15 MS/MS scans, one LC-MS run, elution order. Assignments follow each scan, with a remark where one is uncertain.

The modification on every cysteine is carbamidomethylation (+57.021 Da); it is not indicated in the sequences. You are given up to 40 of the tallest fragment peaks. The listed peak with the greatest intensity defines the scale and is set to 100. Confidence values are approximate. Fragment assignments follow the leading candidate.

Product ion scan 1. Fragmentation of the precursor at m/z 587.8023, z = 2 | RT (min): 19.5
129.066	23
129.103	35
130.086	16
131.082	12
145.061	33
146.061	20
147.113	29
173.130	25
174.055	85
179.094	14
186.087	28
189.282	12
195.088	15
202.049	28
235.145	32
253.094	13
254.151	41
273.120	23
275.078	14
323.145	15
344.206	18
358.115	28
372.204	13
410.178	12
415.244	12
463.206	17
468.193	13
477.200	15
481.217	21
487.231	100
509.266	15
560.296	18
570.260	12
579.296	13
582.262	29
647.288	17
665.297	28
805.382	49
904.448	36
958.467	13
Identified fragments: nothing assigned
Plausible peptides: unknown

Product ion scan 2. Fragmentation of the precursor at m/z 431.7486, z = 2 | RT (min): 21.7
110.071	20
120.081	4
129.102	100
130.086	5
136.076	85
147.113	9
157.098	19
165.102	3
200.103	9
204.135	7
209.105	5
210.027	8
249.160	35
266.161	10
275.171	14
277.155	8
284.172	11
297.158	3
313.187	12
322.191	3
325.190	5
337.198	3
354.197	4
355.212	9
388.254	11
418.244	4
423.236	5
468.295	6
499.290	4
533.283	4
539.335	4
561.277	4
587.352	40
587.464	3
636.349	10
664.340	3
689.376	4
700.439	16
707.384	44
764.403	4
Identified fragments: nothing assigned
Plausible peptides: not identified

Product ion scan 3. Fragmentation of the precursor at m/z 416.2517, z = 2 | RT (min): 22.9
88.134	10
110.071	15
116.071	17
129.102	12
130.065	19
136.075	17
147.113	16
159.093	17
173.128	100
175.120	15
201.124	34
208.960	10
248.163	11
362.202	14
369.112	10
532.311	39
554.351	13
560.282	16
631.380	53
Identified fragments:
ion	m/z
y1 +K	147.113
y2 +T	248.163
y4 +GG	362.202
y6 +GL	532.311
y7 +V	631.380
b2 +SL	201.124
y1-H2O	129.102
a2	173.128
Plausible peptides:
1) SLVGLGGTK | good

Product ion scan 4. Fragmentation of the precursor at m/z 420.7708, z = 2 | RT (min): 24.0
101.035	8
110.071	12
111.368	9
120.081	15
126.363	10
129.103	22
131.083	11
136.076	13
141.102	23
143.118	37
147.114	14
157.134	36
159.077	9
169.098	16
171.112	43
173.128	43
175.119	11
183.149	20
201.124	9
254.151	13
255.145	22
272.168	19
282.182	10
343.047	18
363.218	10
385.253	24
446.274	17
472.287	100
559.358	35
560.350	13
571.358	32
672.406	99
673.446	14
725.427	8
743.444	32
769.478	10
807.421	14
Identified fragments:
ion	m/z
y1 +R	175.119
y4 +AVT	446.274
y5 +I	559.358
y7^2+ +PI	385.253
b2 +AP	169.098
b3 +I	282.182
a2	141.102
Plausible peptides:
1) APIIAVTR | good
Likely co-fragmented peptide: VATVSLPR/2 at m/z 421.76, with b2 171.112, y4 472.287, y5 571.358, y6 672.406, y7 743.444

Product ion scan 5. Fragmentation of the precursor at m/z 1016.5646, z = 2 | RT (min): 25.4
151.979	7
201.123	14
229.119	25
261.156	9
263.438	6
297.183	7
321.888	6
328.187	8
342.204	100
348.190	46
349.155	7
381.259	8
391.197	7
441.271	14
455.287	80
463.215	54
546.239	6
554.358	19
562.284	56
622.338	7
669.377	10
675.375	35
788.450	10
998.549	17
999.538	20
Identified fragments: nothing assigned
Plausible peptides: none found

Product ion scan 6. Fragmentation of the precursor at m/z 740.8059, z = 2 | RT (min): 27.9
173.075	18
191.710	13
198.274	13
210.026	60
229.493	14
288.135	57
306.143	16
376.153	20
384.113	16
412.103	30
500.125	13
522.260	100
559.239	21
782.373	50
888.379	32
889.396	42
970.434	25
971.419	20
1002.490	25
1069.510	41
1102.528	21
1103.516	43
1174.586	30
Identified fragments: nothing assigned
Plausible peptides: no peptide assigned

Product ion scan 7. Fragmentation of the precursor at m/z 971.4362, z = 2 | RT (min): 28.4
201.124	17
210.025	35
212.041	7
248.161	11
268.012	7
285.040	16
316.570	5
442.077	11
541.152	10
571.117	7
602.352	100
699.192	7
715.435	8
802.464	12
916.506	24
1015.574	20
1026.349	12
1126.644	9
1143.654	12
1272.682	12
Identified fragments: nothing assigned
Plausible peptides: unassigned

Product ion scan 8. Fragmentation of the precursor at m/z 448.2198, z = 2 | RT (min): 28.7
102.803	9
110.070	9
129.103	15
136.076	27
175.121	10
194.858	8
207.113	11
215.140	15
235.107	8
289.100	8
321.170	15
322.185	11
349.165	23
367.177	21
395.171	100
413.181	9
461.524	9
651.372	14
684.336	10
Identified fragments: nothing assigned
Plausible peptides: unassigned

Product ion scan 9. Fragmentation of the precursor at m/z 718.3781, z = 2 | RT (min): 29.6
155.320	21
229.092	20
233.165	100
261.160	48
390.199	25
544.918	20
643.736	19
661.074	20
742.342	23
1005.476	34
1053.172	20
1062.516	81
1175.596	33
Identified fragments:
ion	m/z
y3 +NEK	390.199
y9	1005.476
y10 +G	1062.516
y11 +I	1175.596
b2 +LF	261.160
a2	233.165
Plausible peptides:
1) LFIGGLNTETNEK | good

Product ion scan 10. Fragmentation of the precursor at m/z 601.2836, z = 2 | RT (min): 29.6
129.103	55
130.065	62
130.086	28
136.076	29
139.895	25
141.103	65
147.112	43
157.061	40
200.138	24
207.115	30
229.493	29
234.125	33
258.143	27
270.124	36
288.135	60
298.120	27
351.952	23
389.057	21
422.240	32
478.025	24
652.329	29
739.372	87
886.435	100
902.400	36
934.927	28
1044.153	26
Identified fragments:
ion	m/z
y1 +K	147.112
y3 +FQ	422.240
y5 +ET	652.329
y6 +S	739.372
y7 +F	886.435
y1-H2O	129.103
y1-NH3	130.086
y2-NH3	258.143
b2-H2O	298.120
a2	288.135
Plausible peptides:
1) EWFSETFQK | good

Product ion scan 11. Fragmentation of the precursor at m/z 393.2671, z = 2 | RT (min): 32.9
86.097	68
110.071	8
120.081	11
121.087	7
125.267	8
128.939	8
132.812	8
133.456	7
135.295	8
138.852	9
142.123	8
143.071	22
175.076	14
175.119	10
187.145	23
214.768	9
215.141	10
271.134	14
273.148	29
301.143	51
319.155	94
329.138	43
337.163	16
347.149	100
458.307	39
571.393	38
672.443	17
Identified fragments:
ion	m/z
y1 +R	175.119
y4 +LAV	458.307
y5 +L	571.393
b2 +TL	215.141
a2	187.145
imm L/I	86.097
Plausible peptides:
1) TLLLAVR | speculative

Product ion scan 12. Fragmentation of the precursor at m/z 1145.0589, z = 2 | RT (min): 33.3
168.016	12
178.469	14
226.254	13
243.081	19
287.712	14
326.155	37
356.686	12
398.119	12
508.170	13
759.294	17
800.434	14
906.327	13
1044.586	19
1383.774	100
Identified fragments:
ion	m/z
y12	1383.774
b9	906.327
Plausible peptides:
1) DSEGSESDVPKDKVKPFPDGR | tentative

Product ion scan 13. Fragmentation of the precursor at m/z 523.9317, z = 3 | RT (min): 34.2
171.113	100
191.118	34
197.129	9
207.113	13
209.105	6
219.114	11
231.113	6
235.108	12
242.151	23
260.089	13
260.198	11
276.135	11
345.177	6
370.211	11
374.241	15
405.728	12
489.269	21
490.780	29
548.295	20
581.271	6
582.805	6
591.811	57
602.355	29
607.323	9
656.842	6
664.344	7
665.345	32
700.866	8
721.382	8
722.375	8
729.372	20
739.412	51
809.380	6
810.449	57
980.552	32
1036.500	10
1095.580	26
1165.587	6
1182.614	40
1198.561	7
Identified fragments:
ion	m/z
y2 +IK	260.198
y3 +N	374.241
y4 +D	489.269
b2 +SF	235.108
y6-NH3	729.372
a2	207.113
Plausible peptides:
1) SFLLSM[Oxidation]EEKDNIK | speculative
2) GAFFQFREPESVR | speculative
More than one sequence is compatible with the scan.

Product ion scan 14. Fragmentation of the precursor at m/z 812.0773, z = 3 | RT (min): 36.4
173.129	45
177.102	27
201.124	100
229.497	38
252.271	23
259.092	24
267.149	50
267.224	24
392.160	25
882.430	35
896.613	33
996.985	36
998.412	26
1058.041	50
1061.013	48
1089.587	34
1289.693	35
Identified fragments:
ion	m/z
y10	1089.587
y12 +TV	1289.693
y16^2+	882.430
y19^2+ +EEV	1061.013
b2 +SL	201.124
a2	173.129
int. EE	259.092
Plausible peptides:
1) SLIEEVEDTETVAEKEEGSVIK | tentative

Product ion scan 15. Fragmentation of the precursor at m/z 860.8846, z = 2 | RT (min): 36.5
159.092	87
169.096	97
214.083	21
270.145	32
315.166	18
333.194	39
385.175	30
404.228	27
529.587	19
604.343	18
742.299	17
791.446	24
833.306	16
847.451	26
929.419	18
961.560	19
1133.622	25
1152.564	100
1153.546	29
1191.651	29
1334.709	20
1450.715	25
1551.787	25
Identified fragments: nothing assigned
Plausible peptides: no confident match

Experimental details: Experimental condition: organism: Plasmodium falciparum; strain: NF54; extract: streptavidin pull-down of biotinylated proteins; method: nanoLC-MS/MS Orbitrap Exploris 480 DDA positive mode. The digest was prepared with trypsin. The peptide ions were fragmented by HCD.